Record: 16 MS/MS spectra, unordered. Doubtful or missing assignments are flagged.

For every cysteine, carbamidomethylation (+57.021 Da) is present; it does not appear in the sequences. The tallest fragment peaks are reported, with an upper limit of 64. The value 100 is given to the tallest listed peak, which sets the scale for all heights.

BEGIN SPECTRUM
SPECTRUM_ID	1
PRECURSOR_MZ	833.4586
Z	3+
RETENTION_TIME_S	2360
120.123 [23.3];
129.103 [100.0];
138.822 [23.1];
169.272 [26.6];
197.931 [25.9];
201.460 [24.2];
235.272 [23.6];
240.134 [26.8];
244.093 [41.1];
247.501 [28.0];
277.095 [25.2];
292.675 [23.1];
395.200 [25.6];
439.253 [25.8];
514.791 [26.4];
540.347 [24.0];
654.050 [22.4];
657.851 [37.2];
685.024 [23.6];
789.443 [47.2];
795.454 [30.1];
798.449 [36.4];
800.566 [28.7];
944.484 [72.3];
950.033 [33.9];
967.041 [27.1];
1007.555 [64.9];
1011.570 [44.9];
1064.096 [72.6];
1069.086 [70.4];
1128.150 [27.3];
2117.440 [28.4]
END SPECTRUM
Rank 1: DQKLDKTNIKIEKPDRVDQKS (strong)
Modified residues: none; Order not fixed by the main ion series: D1-Q2, K6-K10, I11-K13, P14-V17, Q19-S21
Fragment matches: y18(2+) = 1064.10, y8 = 944.48, b18(2+) = 1069.09, y17(2+) = 1007.56, b17(2+) = 1011.57, b2 = 244.09, y11(2+) = 657.85, y16(2+) = 950.03, y19(2+) = 1128.15

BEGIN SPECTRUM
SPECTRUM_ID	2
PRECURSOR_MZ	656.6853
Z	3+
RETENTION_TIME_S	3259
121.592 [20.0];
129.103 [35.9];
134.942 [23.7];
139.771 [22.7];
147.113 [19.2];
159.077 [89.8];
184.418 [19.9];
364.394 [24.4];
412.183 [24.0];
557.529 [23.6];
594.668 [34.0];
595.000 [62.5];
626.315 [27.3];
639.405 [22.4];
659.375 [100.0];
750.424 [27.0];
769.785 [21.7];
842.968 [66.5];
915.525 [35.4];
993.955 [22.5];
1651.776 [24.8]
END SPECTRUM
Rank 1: DAPGQELTIQKQPNTSLK (strong)
Modified residues: none; Order not fixed by the main ion series: D1-A2, G4-Q5, E6-Q10, K11-Q12, P13-L17
Fragment matches: y6 = 659.38, a2 = 159.08, y15(2+) = 842.97, y16(3+) 13C = 595.00, y1-H2O = 129.10, y8 = 915.53, y16(3+) = 594.67, int(PGQELT) = 626.32, y13(2+) = 750.42, int(PGQE) = 412.18, y1 = 147.11

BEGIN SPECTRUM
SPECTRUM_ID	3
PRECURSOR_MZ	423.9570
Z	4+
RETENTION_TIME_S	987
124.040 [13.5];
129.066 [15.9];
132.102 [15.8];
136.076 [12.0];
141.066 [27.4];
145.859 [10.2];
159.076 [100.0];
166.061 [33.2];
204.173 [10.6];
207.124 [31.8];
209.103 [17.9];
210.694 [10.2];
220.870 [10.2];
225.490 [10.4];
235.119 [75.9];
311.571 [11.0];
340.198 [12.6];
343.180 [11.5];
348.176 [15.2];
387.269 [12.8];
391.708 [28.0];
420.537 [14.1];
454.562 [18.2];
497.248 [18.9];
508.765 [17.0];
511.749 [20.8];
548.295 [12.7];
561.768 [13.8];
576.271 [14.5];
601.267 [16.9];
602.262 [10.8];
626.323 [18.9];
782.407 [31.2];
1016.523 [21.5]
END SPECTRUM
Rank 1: DAQQPHPHPHAHHAL (strong)
Modified residues: none; Order not fixed by the main ion series: D1-H6, P7-H8, A11-H12, H13-A14
Fragment matches: a2 = 159.08, y7 = 782.41, y7(2+) = 391.71, y9 = 1016.52, y9(2+) = 508.77, y1 = 132.10, y5 = 548.30, y3 = 340.20, y6(2+) = 343.18

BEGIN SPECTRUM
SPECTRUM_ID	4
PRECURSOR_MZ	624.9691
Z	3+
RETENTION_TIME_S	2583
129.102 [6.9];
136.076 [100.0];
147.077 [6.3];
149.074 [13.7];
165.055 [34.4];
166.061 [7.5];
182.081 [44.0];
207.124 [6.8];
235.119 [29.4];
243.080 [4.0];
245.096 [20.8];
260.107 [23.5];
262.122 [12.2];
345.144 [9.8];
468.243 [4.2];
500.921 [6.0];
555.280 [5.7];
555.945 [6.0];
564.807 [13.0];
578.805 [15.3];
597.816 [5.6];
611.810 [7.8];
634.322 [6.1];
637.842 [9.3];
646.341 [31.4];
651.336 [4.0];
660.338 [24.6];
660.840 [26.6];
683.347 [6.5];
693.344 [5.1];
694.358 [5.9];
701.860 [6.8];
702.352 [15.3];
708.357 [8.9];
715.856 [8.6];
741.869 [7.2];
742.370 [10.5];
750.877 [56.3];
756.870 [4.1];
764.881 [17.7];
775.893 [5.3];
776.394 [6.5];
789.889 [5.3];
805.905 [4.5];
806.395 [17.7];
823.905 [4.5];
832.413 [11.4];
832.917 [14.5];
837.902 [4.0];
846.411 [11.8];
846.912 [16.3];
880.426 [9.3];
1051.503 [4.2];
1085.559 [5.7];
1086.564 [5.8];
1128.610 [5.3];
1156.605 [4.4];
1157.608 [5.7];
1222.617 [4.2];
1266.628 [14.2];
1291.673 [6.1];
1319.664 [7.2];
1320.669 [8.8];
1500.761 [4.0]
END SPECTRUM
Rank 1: [+42.0106]-AMQPHSKKRVCYYY (very strong)
Modified residues: acetylation on the N-terminus; Order not fixed by the main ion series: S6-K7, K8-C11
Fragment matches: Y immonium = 136.08, y11(2+) = 750.88, y1 = 182.08, int(PH) = 235.12, int(MQ) = 260.11, b2 = 245.10, b12(2+) = 764.88, y12-NH3(2+) = 806.40, b13(2+) 13C = 846.91, y10(2+) = 702.35, y9 = 1266.63, b13(2+) = 846.41, y11-H2O(2+) 13C = 742.37, y2 = 345.14, y13(2+) = 880.43, y11-H2O(2+) = 741.87, int(PH-CO) = 207.12, b11(2+) = 683.35, y11(3+) = 500.92, y10-H2O(2+) = 693.34, y12-H2O(2+) = 805.91, y7 = 1051.50, b13-NH3(2+) = 837.90

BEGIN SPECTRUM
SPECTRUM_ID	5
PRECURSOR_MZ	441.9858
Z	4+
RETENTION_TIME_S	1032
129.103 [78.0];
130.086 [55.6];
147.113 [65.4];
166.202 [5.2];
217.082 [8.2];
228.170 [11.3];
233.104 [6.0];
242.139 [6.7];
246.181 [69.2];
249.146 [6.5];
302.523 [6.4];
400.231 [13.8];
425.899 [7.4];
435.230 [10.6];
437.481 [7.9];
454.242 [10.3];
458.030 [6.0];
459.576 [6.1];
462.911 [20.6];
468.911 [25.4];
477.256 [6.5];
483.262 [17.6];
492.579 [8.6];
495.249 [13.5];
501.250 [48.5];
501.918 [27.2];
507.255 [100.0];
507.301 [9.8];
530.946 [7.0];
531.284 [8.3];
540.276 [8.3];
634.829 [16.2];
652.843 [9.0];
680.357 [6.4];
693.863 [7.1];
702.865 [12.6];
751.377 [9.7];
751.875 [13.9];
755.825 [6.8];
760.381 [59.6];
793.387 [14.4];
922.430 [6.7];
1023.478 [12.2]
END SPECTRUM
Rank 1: DRKPTEKRYETDVK (strong)
Modified residues: none; Order not fixed by the main ion series: D1-K3, T5-E10
Fragment matches: b12(3+) = 507.26, y1-H2O = 129.10, y2 = 246.18, y1 = 147.11, b12(2+) = 760.38, y1-NH3 = 130.09, b11(3+) = 468.91, y10(2+) = 634.83, b12-H2O(2+) 13C = 751.88, b3 = 400.23, b11(2+) = 702.87, y2-H2O = 228.17, b10(3+) = 435.23, b12-H2O(2+) = 751.38, b13(3+) = 540.28, int(TD) = 217.08, prec-H2O(4+) = 437.48, b11-H2O(2+) = 693.86, b4(2+) = 249.15

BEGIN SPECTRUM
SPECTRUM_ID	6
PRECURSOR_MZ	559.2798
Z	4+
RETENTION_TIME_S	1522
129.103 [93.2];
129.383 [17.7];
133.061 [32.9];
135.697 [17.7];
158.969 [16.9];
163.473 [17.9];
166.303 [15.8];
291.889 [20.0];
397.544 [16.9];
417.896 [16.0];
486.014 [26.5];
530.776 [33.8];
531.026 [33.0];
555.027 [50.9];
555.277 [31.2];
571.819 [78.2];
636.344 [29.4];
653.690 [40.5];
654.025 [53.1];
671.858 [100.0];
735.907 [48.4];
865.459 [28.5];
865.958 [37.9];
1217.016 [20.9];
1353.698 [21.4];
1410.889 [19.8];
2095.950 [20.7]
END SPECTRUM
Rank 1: DCTKCVKAEPERTNERKL (strong)
Modified residues: only the fixed ones; Order not fixed by the main ion series: D1-C2, T3-K4, C5-V6, P10-L18
Fragment matches: y11(2+) = 671.86, y9(2+) = 571.82, y16(3+) 13C = 654.03, prec-NH3(4+) = 555.03, y12(2+) = 735.91, y16(3+) = 653.69, y14(2+) 13C = 865.96, prec-NH3(4+) 13C = 555.28, y10(2+) = 636.34, y14(2+) = 865.46

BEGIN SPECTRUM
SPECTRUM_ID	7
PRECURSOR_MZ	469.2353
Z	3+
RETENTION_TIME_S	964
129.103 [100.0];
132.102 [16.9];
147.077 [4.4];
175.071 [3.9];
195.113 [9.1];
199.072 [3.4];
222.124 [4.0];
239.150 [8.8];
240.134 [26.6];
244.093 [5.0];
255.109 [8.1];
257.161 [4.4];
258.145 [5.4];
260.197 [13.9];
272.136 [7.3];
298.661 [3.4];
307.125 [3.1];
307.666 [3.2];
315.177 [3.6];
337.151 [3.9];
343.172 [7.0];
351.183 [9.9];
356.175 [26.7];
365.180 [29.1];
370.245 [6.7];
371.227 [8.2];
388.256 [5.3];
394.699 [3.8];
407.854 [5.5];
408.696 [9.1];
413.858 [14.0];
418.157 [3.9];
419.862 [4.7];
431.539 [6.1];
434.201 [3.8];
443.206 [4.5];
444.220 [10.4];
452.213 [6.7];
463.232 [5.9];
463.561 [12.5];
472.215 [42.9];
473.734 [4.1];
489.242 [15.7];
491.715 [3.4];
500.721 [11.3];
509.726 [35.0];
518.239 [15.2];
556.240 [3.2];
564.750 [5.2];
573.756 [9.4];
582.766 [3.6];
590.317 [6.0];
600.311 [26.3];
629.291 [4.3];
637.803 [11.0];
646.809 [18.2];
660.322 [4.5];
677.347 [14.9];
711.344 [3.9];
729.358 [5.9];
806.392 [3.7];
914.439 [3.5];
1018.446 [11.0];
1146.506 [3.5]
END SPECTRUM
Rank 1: DRAEKESSDQKL (very strong)
Modified residues: none; Order not fixed by the main ion series: D1-R2
Fragment matches: b4 = 472.22, b9(2+) = 509.73, b6(2+) = 365.18, b6-H2O(2+) = 356.18, int(EK-H2O) = 240.13, b5 = 600.31, y1 = 132.10, y6 = 677.35, y2 = 260.20, prec-NH3(3+) = 463.56, b9-H2O(2+) = 500.72, b9 = 1018.45, b11(2+) = 637.80, a4 = 444.22, b10(2+) = 573.76, b7(2+) = 408.70, y3-NH3 = 371.23, b2-NH3 = 255.11, b2 = 272.14, b3 = 343.17, y3-H2O = 370.25, b8(2+) = 452.21, y5 = 590.32, b6 = 729.36, prec-H2O(3+) = 463.23, int(EK) = 258.15, y3 = 388.26, b10-H2O(2+) = 564.75, int(DQ) = 244.09, y6-NH3 = 660.32, b8-H2O(2+) = 443.21, int(QK) = 257.16, int(SS-CO) = 147.08, b11-NH3(2+) = 629.29, int(SSDQ) = 418.16, int(SS) = 175.07, b6-H2O = 711.34, y7 = 806.39, a3 = 315.18, b10 = 1146.51

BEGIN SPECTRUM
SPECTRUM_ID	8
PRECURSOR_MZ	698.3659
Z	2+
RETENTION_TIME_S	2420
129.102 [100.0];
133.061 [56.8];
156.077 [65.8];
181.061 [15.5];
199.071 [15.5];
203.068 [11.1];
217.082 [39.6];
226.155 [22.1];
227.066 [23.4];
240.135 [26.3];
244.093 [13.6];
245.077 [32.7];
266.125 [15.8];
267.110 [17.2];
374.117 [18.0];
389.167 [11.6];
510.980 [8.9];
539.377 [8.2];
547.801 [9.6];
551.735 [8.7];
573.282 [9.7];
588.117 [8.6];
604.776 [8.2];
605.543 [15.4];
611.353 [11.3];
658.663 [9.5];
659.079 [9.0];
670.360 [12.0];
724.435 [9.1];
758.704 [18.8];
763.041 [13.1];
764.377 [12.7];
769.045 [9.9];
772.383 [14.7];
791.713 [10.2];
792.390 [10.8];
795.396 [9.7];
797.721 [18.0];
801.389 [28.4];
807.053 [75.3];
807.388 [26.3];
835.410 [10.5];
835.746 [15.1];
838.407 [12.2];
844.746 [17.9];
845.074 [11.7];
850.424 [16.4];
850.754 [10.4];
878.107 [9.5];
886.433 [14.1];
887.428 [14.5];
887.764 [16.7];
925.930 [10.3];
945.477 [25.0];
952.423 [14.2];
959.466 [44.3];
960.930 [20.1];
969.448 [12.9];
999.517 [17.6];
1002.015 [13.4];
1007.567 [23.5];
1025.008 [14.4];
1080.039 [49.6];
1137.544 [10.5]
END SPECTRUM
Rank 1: DSVSPSKANIIQH (strong)
Modified residues: none; Order not fixed by the main ion series: D1-S2, P5-A8, I11-Q12
Fragment matches: y1 = 156.08, y9 = 1007.57, b10 = 999.52, y2-NH3 = 267.11, y2-H2O = 266.13, b8 = 772.38, b9 = 886.43, b4 = 389.17, b2 = 203.07, y10(2+) = 547.80

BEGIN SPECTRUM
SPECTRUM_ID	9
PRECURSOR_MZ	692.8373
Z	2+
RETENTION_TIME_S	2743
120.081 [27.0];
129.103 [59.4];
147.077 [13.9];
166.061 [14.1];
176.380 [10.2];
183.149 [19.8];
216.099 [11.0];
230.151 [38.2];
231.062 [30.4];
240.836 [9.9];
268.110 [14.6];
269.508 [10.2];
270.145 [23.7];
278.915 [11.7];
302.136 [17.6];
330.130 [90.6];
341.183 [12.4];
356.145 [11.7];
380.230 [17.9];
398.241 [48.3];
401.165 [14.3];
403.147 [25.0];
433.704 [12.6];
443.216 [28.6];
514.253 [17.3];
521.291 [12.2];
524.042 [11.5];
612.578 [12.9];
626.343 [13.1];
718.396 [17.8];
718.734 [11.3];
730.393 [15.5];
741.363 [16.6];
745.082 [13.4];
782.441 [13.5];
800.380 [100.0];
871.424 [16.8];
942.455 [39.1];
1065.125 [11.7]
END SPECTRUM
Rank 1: DDVIAAPATKPDDG (strong)
Modified residues: none; Order not fixed by the main ion series: P7-K10, P11-G14
Fragment matches: y8 = 800.38, b3 = 330.13, int(PATK) = 398.24, y10 = 942.46, int(TK) = 230.15, b2 = 231.06, b4 = 443.22, y4 = 403.15, int(PAT) = 270.15, a3 = 302.14, b5 = 514.25, y9 = 871.42, int(KPD) = 341.18

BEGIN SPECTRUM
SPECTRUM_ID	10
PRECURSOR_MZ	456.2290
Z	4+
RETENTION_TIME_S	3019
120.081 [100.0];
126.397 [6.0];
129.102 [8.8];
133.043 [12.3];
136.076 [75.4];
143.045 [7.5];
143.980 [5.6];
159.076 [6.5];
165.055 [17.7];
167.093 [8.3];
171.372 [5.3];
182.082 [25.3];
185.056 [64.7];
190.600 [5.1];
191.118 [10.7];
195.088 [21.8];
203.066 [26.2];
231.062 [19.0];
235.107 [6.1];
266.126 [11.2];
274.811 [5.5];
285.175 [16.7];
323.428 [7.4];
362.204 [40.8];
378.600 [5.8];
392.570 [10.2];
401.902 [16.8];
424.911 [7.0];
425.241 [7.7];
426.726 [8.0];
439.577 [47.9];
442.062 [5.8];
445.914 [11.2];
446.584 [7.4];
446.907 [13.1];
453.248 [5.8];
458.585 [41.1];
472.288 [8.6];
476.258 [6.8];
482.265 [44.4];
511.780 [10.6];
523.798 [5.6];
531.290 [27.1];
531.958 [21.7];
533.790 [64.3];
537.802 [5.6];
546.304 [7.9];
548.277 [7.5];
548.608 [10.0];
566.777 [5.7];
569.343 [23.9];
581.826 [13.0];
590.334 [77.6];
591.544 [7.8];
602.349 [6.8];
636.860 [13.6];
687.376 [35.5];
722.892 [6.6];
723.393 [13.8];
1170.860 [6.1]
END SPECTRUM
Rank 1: DDFAGHLTLEHRTGPR (very strong)
Modified residues: none; Order not fixed by the main ion series: T8-L9, H11-R16
Fragment matches: F immonium = 120.08, y10(2+) = 590.33, y9(2+) = 533.79, y11(3+) = 439.58, y13(3+) = 482.27, y12(3+) = 458.59, y6(2+) = 362.20, y12(2+) = 687.38, y14(3+) = 531.29, a2 = 203.07, int(GH) = 195.09, b2 = 231.06, y6 = 723.39, y10-NH3(2+) = 581.83, int(AGH) = 266.13, int(GH-CO) = 167.09, y7(2+) = 426.73, y13(2+) = 722.89, int(TG) = 159.08

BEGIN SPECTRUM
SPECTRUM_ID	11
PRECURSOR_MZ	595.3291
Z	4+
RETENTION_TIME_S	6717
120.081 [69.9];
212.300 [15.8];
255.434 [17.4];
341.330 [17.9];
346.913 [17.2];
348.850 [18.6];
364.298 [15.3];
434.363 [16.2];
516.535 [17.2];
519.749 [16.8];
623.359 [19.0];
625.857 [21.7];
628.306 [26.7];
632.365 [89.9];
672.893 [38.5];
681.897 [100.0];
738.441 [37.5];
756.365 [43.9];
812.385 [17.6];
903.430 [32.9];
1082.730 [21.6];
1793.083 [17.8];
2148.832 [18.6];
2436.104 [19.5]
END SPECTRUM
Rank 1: DRQIDQFLVVSRSVGTFARAL (strong)
Modified residues: none; Order not fixed by the main ion series: D1-D5, V10-L21
Fragment matches: y13(2+) = 681.90, y12(2+) = 632.37, F immonium = 120.08, b6 = 756.37, y13-H2O(2+) = 672.89, y14(2+) = 738.44, b7 = 903.43, b5 = 628.31, y12-H2O(2+) = 623.36

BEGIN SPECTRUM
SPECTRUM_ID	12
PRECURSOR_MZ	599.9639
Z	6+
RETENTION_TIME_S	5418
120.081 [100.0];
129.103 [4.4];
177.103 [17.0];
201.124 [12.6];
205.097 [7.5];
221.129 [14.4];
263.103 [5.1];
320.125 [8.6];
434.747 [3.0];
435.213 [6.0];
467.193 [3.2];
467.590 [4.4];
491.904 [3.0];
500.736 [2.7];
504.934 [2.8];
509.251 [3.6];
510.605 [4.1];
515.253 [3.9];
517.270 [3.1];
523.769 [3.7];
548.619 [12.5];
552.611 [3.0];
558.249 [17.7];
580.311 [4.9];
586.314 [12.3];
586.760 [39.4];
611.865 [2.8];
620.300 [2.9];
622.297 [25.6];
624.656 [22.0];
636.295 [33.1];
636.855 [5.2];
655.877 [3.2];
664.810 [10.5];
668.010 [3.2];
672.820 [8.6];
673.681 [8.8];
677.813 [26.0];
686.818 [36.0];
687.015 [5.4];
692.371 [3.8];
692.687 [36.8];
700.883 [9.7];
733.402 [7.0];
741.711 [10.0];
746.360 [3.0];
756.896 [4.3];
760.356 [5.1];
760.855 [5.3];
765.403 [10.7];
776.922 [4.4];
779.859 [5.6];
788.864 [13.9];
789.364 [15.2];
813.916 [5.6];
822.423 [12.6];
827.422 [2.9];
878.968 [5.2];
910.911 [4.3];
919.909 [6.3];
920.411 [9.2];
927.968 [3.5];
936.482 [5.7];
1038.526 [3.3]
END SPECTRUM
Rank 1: DSAARPRDMDGVTFGFDINEQLLSSGARRPRC (very strong)
Modified residues: only the fixed ones; Order not fixed by the main ion series: D1-D8, S24-C32
Fragment matches: F immonium = 120.08, b11(2+) = 586.76, y18(3+) = 692.69, b13(2+) = 686.82, b12(2+) = 636.30, b13-H2O(2+) = 677.81, y16(3+) = 624.66, b10(2+) = 558.25, int(FG-CO) = 177.10, b15(2+) 13C = 789.36, b15(2+) = 788.86, y14(2+) = 822.42, int(VT) = 201.12, y14(3+) = 548.62, y15(3+) = 586.31, y13(2+) = 765.40, y19(3+) = 741.71, y12(2+) = 700.88, b17(2+) 13C = 920.41, y17(3+) = 673.68, int(GFD) = 320.13, int(FG) = 205.10, b17(2+) = 919.91, b8(2+) = 435.21, y16(2+) = 936.48, y14-NH3(2+) = 813.92, b15-H2O(2+) = 779.86, b14(2+) 13C = 760.86, y11(2+) = 636.86, y15(2+) = 878.97, b14(2+) = 760.36, int(FD) = 263.10, y10(2+) = 580.31, y12(3+) = 467.59, b17-H2O(2+) = 910.91, y13-NH3(2+) = 756.90, y13(3+) = 510.61, y9-NH3(2+) = 515.25, y12-NH3(2+) = 692.37, y9(2+) = 523.77, y16-NH3(2+) = 927.97, y18(2+) = 1038.53, int(FGFD) = 467.19, y22(3+) = 827.42, b9(2+) = 500.74

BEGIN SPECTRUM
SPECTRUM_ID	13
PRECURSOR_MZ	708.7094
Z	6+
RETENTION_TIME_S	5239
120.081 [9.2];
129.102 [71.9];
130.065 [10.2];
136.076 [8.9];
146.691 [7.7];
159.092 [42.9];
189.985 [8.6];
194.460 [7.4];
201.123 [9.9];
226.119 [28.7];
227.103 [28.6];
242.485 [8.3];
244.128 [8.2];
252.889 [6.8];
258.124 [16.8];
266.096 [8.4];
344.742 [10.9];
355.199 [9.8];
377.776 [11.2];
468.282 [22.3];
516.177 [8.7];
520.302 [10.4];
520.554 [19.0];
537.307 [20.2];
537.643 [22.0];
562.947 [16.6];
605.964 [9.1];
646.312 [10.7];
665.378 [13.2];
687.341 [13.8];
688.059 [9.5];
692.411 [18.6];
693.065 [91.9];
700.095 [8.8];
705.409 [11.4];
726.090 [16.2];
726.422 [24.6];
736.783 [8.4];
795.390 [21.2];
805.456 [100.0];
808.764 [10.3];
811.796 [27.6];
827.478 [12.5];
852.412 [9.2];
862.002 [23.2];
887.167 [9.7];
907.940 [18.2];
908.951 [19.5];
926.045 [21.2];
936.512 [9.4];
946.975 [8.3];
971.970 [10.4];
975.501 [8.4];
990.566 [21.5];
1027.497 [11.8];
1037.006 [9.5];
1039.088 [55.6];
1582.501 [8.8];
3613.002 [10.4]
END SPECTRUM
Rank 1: DKNTEVKVTKDDSEPQWAVPEKLPEIIPRIAREKSNS (strong)
Modified residues: none; Order not fixed by the main ion series: D1-K2, N3-V6, K7-E14, W17-A18, P24-E25, I26-S37
Fragment matches: y14(2+) = 805.46, y18(3+) = 693.07, y18(2+) = 1039.09, W immonium = 159.09, b2-H2O = 226.12, b2-NH3 = 227.10, y21(3+) = 811.80, y19(3+) 13C = 726.42, y15(2+) = 862.00, int(PEKL) = 468.28, y14(3+) 13C = 537.64, y17(2+) = 990.57, y16(2+) = 926.05, b14(2+) = 795.39, y14(3+) = 537.31, y12(2+) = 692.41, b16(2+) = 907.94, int(WA) = 258.12, b15(3+) = 562.95, y19(3+) = 726.09, b6 = 687.34, b18-H2O(2+) = 1027.50, int(VT) = 201.12, int(PEK) = 355.20, b2 = 244.13

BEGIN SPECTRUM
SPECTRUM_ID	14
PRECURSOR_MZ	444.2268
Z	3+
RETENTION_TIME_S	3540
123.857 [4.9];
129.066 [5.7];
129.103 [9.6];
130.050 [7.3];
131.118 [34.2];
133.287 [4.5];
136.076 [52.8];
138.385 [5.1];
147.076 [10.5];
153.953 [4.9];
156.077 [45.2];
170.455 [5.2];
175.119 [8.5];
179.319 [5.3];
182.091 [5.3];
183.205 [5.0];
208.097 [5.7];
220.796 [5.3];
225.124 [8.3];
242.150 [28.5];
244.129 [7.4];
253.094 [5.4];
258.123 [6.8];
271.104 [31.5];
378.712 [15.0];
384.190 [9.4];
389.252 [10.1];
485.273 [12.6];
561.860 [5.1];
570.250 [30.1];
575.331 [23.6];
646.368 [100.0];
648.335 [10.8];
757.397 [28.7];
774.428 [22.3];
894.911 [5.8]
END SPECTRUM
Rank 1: DKQLYLGEIDH (very strong)
Modified residues: none; Order not fixed by the main ion series: D1-K2, Q3-L4, G7-E8
Fragment matches: Y immonium = 136.08, y1 = 156.08, y2 = 271.10, y5 = 570.25, b4 = 485.27, b5 = 648.34, y3 = 384.19, b2 = 244.13, y2-H2O = 253.09

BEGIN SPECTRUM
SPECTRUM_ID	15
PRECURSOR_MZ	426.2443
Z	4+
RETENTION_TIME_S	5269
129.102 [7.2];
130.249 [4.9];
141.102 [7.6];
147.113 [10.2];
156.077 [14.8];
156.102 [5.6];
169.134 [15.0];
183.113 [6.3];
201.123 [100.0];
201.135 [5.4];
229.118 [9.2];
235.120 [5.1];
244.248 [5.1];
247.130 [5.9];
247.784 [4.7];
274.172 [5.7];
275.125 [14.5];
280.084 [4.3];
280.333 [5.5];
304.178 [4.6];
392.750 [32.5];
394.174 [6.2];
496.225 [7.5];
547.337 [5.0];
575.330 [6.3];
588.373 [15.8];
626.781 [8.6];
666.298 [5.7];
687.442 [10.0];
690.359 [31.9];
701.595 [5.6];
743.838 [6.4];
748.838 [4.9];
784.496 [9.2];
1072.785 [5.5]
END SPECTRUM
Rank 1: DLFRGTLDPVEKALK (strong)
Modified residues: none; Order not fixed by the main ion series: D1-L2, F3-T6, L7-D8, E11-L14
Fragment matches: a2 = 201.12, y7(2+) = 392.75, b6 = 690.36, y5 = 588.37, y1 = 147.11, y6 = 687.44, y7 = 784.50, b2 = 229.12, y1-H2O = 129.10, int(FR) = 304.18

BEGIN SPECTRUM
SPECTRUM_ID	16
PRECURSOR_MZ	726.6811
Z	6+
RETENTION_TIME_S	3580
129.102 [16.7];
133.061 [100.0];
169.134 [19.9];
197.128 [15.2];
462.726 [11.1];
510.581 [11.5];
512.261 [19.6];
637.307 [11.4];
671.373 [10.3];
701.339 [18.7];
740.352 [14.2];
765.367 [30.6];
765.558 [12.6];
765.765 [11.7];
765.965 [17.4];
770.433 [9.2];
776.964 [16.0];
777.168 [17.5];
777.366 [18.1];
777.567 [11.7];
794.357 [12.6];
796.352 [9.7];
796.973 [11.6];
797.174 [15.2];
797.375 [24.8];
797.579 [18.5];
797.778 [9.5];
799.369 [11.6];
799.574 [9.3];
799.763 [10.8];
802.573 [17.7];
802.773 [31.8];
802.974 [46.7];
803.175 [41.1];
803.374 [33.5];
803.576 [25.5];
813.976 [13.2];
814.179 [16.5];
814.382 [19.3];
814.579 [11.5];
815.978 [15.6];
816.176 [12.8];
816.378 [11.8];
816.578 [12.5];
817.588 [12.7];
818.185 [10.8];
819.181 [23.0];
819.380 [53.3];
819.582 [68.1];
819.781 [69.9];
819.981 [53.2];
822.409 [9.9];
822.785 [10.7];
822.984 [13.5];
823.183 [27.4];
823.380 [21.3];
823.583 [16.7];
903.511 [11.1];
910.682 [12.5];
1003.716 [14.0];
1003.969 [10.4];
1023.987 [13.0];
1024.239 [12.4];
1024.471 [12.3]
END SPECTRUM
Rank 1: DCHGRGLKVSYQQIAPHMTRQFQSRCPTCHGQGETIN (weak)
Fragment matches: y1 = 133.06, b13(2+) = 765.37, b9(2+) = 512.26, b12(2+) = 701.34, b13(3+) = 510.58, b11(2+) = 637.31, b8(2+) = 462.73, b7 = 796.35

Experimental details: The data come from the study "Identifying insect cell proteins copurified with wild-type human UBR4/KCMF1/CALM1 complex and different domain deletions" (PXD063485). This one is from Trichoplusia ni. The sample: strain: High Five cells; material: purified recombinant human UBR4/KCMF1/CALM1 complex with copurified insect proteins; extract: HisTrap affinity and size-exclusion purification. Digestion protease: Asp-N. Fragmentation by HCD; spectra measured on Orbitrap Exploris 480.